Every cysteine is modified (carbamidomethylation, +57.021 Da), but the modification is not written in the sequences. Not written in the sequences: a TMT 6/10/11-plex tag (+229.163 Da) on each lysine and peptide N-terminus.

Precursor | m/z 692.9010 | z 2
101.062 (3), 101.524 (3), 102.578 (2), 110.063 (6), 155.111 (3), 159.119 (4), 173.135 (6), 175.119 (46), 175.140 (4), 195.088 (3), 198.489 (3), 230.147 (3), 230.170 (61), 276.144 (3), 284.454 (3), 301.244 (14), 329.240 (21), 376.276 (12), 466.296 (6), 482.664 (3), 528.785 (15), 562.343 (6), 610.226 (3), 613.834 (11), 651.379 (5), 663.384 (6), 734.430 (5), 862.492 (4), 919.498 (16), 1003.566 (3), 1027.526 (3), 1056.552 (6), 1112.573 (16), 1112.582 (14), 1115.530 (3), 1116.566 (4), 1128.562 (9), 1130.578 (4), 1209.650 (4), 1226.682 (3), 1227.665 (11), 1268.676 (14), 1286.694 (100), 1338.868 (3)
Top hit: VHGQATGEK
Certainty: very high, 99%
Formula: C54[13C]8H103N15[15N]2O18; Theoretical neutral mass: 1383.7876 Da; Error: -0.1 ppm; Intensity explained: 37%; Backbone bonds with an ion: 7 of 8; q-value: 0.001; From protein: Leucine--tRNA ligase, mitochondrial (LARS2, Q15031); Position in protein: 287-295; Measured neutral mass: 1383.787 Da; Order taken from the database: G7-E8
Assignments: tag ion 230.170, a1 301.244, b1 329.240, y1 376.276, b2 466.296, y8++ 528.785, y3 562.343, b4 651.379, y4 663.384, y5 734.430, y6 862.492, y7 919.498, y8 1056.552

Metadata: The specimen is from Homo sapiens. Recorded for this sample: material: secretome (cell culture supernatant). Protease used: trypsin. The instrument was Q Exactive.